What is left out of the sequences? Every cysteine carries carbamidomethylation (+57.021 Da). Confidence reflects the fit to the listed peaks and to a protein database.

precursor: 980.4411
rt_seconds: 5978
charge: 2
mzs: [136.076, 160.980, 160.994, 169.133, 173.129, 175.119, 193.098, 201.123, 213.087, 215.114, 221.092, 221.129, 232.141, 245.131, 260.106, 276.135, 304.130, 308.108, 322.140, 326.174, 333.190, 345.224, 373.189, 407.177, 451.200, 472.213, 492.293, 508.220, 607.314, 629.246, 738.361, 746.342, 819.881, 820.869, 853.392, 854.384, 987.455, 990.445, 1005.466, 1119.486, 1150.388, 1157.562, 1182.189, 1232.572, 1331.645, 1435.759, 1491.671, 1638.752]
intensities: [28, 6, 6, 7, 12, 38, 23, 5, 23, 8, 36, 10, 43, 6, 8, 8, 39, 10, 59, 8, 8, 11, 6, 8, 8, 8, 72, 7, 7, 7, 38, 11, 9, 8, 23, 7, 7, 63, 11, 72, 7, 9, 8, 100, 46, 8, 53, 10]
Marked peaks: imm(Y) = 136.076; y1 = 175.119; a2 = 193.098; y2-NH3 = 215.114; b2 = 221.092; y2 = 232.141; int CV = 260.106; b3-H2O = 304.130; int FC = 308.108; b3 = 322.140; y3 = 345.224; int CVI = 373.189; int FCV = 407.177; b4-H2O = 451.200; y4 = 492.293; int TFCV = 508.220; y5 = 607.314; b5 = 629.246; y6 = 738.361; y12++ = 746.342; y13++ = 819.881; y7 = 853.392; y8 = 990.445; y9 = 1119.486; y10 = 1232.572; y11 = 1331.645; y12 = 1491.671; y13 = 1638.752
Putative IDs:
1. GYTFCVIEHDMDFIGR - very high
Elemental formula: C87H126N22O26S2
Precursor error: +1.1 ppm
Explained intensity: 83%
Bond coverage: 14 of 15
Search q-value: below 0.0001
Protein match: Amino acid/amide ABC transporter ATP-binding protein 1, HAAT family (Pden_3931, A1B903)
Organism: Paracoccus denitrificans
Measured neutral mass: 1958.868 Da
Stretches of unproven order: G1-Y2

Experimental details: The sample material stems from Paracoccus denitrificans PD1222. The sample: strain: PD1222; material: cells; time: mid-exponential phase; extract: SDS lysate, tryptic peptides (SP3). Protease for the digest: trypsin. The instrument was Q Exactive.